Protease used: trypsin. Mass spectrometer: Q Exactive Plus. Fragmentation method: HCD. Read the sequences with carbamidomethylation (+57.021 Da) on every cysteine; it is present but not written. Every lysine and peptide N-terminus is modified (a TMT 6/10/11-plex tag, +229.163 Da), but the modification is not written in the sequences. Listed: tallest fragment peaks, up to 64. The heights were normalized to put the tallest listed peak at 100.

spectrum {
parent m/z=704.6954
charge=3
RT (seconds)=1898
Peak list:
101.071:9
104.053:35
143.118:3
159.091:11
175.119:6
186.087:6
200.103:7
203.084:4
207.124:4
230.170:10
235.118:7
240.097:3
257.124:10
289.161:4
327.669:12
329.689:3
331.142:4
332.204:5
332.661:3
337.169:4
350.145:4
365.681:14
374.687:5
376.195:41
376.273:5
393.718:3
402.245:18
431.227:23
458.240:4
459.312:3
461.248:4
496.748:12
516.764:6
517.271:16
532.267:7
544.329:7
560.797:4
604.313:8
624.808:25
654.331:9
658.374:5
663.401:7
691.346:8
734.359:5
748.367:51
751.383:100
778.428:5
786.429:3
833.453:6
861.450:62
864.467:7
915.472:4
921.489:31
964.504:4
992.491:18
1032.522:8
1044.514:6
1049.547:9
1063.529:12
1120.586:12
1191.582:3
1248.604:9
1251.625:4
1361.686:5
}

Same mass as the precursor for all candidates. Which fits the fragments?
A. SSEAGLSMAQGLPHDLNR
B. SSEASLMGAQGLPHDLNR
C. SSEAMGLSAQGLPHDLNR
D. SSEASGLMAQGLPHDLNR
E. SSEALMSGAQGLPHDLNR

Chosen: D (SSEASGLMAQGLPHDLNR).

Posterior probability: 99%
Marked peaks:
m/z 175.12: y1
m/z 289.16: y2
m/z 402.25: y3
m/z 517.27: y4
m/z 654.33: y5
m/z 327.67: y5(2+)
m/z 751.38: y6
m/z 376.20: y6(2+)
m/z 864.47: y7
m/z 921.49: y8
m/z 461.25: y8(2+)
m/z 1049.55: y9
m/z 1120.59: y10
m/z 560.80: y10(2+)
m/z 1251.63: y11
m/z 604.31: b4
m/z 691.35: b5
m/z 748.37: b6
m/z 861.45: b7
m/z 992.49: b8
m/z 1063.53: b9
m/z 1191.58: b10
m/z 1248.60: b11
m/z 1361.69: b12
m/z 734.36: y6-17
m/z 1032.52: y9-17
m/z 516.76: y9-17(2+)
m/z 833.45: a7
m/z 186.09: QG internal
m/z 200.10: AQ internal
m/z 203.08: MA internal
m/z 207.12: PH-28 internal
m/z 235.12: PH internal
m/z 257.12: AQG internal
m/z 331.14: MAQ internal
m/z 350.15: PHD internal
m/z 101.07: imm. Q
m/z 104.05: imm. M
m/z 230.17: whole tag